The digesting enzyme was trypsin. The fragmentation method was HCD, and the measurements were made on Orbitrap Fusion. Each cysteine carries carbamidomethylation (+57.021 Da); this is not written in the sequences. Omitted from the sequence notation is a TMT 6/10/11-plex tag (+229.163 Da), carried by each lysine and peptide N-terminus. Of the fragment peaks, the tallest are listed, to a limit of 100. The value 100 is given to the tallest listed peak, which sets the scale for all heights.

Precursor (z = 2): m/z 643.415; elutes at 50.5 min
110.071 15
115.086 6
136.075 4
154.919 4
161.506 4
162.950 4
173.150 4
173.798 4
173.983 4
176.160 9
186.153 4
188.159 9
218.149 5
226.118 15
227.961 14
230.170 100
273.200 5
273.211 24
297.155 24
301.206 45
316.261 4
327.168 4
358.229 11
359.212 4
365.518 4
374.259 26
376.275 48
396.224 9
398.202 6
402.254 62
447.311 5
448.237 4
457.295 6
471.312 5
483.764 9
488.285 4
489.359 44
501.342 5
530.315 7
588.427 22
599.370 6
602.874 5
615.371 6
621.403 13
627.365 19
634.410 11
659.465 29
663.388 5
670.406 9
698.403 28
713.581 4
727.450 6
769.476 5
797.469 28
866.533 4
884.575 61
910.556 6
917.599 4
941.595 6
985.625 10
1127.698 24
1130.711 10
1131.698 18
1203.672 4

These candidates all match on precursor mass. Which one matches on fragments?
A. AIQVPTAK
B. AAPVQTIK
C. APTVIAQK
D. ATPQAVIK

(D)
Number of matched b and y ions: 5 for A, 6 for B, 4 for C and 12 for D.

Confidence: 99%
Matched peaks:
376.275	y1
489.359	y2
588.427	y3
659.465	y4
884.575	y6
985.625	y7
301.206	b1
402.254	b2
627.365	b4
698.403	b5
797.469	b6
910.556	b7
273.211	a1
374.259	a2
471.312	a3
599.370	a4
670.406	a5
769.476	a6
634.410	parent-H2O++
226.118	internal PQ
297.155	internal PQA
327.168	internal TPQ
396.224	internal PQAV
398.202	internal TPQA
230.170	intact tag